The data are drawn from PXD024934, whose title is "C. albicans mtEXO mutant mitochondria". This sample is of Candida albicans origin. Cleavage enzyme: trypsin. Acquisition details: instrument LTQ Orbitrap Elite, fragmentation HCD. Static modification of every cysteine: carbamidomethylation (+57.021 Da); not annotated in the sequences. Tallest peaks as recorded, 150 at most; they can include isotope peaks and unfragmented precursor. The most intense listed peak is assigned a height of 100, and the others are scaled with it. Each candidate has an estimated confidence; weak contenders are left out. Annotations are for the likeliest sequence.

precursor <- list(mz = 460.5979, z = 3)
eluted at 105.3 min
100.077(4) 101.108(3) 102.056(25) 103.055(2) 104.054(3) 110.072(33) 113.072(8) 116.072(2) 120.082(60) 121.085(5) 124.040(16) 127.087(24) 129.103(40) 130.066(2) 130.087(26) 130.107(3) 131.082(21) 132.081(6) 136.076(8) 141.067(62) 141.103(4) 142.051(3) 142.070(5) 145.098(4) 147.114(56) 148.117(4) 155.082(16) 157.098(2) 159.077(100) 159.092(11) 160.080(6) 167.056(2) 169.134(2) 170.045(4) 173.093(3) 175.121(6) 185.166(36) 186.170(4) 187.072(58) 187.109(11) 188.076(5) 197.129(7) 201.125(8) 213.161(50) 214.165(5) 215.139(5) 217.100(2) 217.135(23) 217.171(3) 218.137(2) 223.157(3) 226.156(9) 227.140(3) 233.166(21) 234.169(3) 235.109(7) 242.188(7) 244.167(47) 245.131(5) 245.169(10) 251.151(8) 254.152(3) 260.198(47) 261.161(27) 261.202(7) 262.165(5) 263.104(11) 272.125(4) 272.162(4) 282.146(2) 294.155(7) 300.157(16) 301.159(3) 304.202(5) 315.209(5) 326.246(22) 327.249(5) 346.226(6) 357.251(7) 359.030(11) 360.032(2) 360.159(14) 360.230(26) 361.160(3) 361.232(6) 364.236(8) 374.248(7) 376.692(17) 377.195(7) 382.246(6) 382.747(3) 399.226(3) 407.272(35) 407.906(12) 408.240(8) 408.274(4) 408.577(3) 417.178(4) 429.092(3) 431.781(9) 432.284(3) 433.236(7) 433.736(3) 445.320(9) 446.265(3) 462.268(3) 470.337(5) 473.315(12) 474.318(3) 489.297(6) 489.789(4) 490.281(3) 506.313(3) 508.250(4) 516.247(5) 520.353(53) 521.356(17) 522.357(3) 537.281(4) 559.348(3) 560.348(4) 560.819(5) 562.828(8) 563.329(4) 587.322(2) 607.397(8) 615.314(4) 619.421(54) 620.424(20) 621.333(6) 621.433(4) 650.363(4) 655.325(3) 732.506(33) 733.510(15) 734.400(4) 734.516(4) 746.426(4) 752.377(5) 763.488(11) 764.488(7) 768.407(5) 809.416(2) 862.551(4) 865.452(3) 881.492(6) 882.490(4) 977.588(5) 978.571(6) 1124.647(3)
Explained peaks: 147.114 = y(1), 244.167 = y(2), 357.251 = y(3), 470.337 = y(4), 607.397 = y(5), 304.202 = y(5)(2+), 763.488 = y(7), 382.246 = y(7)(2+), 862.551 = y(8), 431.781 = y(8)(2+), 977.588 = y(9), 489.297 = y(9)(2+), 1124.647 = y(10), 562.828 = y(10)(2+), 407.906 = y(11)(3+), 159.077 = b(2), 129.103 = y(1)-18, 130.087 = y(1)-17, 226.156 = y(2)-18, 227.140 = y(2)-17, 141.067 = b(2)-18, 131.082 = a(2), 272.125 = internal DVG, 294.155 = internal GVH, 360.159 = internal PFD, 364.236 = internal HLL, 417.178 = internal GPFD, 516.247 = internal PFDVG, 615.314 = internal PFDVGV, 101.108 = imm(K), 110.072 = imm(H), 120.082 = imm(F), 121.085 = imm(F) iso1, 130.107 = y(1)-18 iso1, 142.070 = b(2)-18 iso1, 148.117 = y(1) iso1, 160.080 = b(2) iso1, 245.169 = y(2) iso1, 361.160 = internal PFD iso1, 382.747 = y(7)(2+) iso1, 408.240 = y(11)(3+) iso1, 408.577 = y(11)(3+) iso2, 432.284 = y(8)(2+) iso1, 563.329 = y(10)(2+) iso1, 764.488 = y(7) iso1
Possible sequences:
* TGPFDVGVHLLPK	near certain
Modified residues: none; Chemical formula: C65H102N16O17; Mass error: +7.9 ppm; Organism: Candida albicans; Observed mass: 1378.772 Da
Probably mixed in: GEIVLFLK (2+, m/z 459.79): 187.072 = b(2), 260.198 = y(2), 300.157 = b(3), 399.226 = b(4), 520.353 = y(4), 619.421 = y(5), 732.506 = y(6)